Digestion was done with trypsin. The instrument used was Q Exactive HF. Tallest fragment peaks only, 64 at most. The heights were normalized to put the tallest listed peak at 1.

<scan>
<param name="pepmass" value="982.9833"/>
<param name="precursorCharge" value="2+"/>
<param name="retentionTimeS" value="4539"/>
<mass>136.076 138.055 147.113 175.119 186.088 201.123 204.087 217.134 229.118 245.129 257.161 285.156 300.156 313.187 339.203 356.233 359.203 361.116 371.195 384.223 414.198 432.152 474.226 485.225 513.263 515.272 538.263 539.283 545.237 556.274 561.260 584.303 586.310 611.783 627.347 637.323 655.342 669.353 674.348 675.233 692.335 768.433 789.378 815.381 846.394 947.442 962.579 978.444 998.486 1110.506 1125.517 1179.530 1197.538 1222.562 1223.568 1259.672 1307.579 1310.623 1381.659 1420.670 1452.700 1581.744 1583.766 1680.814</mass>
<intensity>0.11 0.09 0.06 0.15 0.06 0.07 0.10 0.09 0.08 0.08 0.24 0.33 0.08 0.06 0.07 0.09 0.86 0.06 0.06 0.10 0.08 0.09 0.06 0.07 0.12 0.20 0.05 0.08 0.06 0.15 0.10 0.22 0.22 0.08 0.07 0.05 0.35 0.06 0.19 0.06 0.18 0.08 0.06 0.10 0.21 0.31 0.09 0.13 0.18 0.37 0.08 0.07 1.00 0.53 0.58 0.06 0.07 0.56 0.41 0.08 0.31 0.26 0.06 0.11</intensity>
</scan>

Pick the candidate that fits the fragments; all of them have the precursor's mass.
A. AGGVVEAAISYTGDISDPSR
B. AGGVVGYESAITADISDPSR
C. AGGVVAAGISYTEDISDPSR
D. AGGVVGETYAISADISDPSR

Pick A, AGGVVEAAISYTGDISDPSR. How many b and y ions match? 22 for A, 11 for B, 11 for C and 12 for D.

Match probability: 0.99
Identified fragments: 175.119 y1; 359.203 y3; 474.226 y4; 561.260 y5; 674.348 y6; 789.378 y7; 846.394 y8; 947.442 y9; 1110.506 y10; 1197.538 y11; 1310.623 y12; 1381.659 y13; 1452.700 y14; 1581.744 y15; 1680.814 y16; 186.088 b3; 285.156 b4; 384.223 b5; 513.263 b6; 584.303 b7; 655.342 b8; 768.433 b9; 1179.530 y11-H2O; 637.323 b8-H2O; 257.161 a4; 627.347 a8; 201.123 IS internal; 229.118 VE internal; 300.156 VEA internal; 313.187 GGVV internal; 371.195 VEAA internal; 136.076 Imm-Y